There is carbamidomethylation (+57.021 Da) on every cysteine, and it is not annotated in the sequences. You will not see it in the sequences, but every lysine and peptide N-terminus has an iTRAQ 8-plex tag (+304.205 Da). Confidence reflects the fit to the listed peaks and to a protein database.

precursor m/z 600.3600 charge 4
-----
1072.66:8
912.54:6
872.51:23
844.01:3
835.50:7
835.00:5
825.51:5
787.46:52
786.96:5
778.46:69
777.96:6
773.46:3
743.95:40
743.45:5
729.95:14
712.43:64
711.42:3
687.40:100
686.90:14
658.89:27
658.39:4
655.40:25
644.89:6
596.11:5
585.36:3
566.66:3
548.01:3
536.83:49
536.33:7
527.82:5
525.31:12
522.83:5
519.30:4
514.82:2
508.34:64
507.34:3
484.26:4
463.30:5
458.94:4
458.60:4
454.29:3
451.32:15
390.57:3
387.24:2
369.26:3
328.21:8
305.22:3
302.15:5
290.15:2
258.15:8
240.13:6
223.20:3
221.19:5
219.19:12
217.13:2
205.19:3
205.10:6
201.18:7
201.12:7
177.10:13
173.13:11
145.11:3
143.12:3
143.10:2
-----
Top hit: KSTFPFGISLGFGK
Chance of being right: 99%
Chemical formula: C93[13C]21H180N25[15N]3O27 | Monoisotopic mass: 2397.4188 Da | Error: -3.3 ppm | Explained intensity: 81% | Bonds covered: 12 of 13 | Order not shown by the fragments: S2-T3
Fragment matches: 451.32: y1, 508.34: y2, 655.40: y3, 328.21: y3^2, 712.43: y4, 825.51: y5, 912.54: y6, 369.26: b1^2, 463.30: b3^2, 1072.66: b4, 536.83: b4^2, 585.36: b5^2, 658.89: b6^2, 687.40: b7^2, 743.95: b8^2, 787.46: b9^2, 844.01: b10^2, 872.51: b11^2, 454.29: b3-18^2, 527.82: b4-18^2, 778.46: b9-18^2, 835.00: b10-18^2, 596.11: precursor-17^4, 173.13: internal IS-28, 177.10: internal FG-28, 201.12: internal IS, 205.10: internal FG, 240.13: internal GIS-18, 258.15: internal GIS, 302.15: internal PFG, 305.22: intact tag, 835.50: b10-18^2 isotope

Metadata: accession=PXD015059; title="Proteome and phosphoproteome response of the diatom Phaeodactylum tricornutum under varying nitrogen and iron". Sample: Phaeodactylum tricornutum. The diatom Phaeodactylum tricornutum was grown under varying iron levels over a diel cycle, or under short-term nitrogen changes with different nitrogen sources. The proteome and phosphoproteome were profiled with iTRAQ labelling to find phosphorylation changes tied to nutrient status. Recorded for this sample: material: cells; fraction: fraction 1. Instrument used: LTQ Orbitrap Velos.